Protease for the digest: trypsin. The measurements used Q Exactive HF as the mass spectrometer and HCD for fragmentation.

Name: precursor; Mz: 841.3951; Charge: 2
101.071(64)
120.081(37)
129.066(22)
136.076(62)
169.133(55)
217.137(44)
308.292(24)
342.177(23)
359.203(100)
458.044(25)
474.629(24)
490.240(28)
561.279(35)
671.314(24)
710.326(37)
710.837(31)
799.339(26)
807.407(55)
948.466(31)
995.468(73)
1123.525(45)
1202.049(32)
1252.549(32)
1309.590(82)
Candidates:
1) LMQGEQGMFVAMPSR 99%
Calculated monoisotopic mass: 1680.7786 Da
Mass error: -1.8 ppm
Bonds covered: 7 of 14
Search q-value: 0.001
Matched peaks: 359.203 y3 | 490.240 y4 | 561.279 y5 | 807.407 y7 | 995.468 y9 | 1123.525 y10 | 1309.590 y12 | 342.177 y3-NH3 | 710.326 y13-H2O^2 | 217.137 a2 | 101.071 Q immonium | 120.081 F immonium